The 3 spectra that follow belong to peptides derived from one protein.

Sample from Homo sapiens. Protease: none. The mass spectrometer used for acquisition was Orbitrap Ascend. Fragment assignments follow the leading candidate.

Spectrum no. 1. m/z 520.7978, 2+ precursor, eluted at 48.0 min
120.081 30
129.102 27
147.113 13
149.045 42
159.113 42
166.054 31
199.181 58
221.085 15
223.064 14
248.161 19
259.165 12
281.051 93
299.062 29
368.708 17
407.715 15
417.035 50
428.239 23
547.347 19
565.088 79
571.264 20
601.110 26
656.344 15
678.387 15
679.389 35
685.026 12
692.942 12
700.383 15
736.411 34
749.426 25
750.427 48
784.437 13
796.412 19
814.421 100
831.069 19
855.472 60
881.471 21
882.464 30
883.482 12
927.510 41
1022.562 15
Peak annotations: 814.42 = y7+, 199.18 = a2+, 927.51 = y8+, 120.08 = Imm-F, 129.10 = y1-H2O+, 796.41 = y7-H2O+, 407.72 = y7++, 700.38 = y6+, 147.11 = y1+
Shortlist:
1) LINAFHTPK, very strong

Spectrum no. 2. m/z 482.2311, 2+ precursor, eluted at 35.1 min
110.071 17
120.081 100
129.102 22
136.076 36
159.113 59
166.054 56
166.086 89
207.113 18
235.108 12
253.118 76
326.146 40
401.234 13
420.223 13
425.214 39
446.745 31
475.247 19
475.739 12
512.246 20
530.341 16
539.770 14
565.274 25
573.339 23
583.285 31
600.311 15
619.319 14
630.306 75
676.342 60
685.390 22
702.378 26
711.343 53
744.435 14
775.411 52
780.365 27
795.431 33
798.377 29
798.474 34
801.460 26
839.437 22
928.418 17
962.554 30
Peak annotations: 120.08 = Imm-F, 166.09 = y1+, 253.12 = y2+, 711.34 = b7+, 326.15 = b3+, 425.21 = b4+, 583.29 = b6+, 798.38 = b8+, 780.37 = b8-H2O+, 565.27 = b6-H2O+, 512.25 = b5+, 110.07 = Imm-H, 235.11 = y2-H2O+
Shortlist:
1) TSHVSAQSF, very strong

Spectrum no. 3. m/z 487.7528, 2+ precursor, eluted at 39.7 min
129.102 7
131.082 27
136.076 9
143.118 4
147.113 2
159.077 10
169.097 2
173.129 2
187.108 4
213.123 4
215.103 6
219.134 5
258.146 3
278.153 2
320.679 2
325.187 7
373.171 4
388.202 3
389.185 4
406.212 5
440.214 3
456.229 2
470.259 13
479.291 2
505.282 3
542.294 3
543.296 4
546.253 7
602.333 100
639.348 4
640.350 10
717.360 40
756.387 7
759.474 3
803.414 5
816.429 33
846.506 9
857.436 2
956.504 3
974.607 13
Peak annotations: 602.33 = y5+, 717.36 = y6+, 816.43 = y7+, 131.08 = a2+, 159.08 = b2+, 325.19 = internal PVQ, 129.10 = y1-H2O+, 215.10 = internal VD, 406.21 = y3+, 373.17 = b4+, 389.19 = y3-NH3+, 187.11 = internal VD-CO, 505.28 = y4+, 388.20 = y3-H2O+, 440.21 = internal DPVQ, 258.15 = b3+, 456.23 = internal PVQM, 278.15 = y2+, 147.11 = y1+
Shortlist:
1) SAVDPVQMK, very strong

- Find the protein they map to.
  ATP-dependent zinc metalloprotease YME1L1 (YME1L1, Q96TA2).

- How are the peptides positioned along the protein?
  LINAFHTPK (19-27), TSHVSAQSF (154-162), SAVDPVQMK (326-334).

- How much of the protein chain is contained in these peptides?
  3% (27 of 773 residues).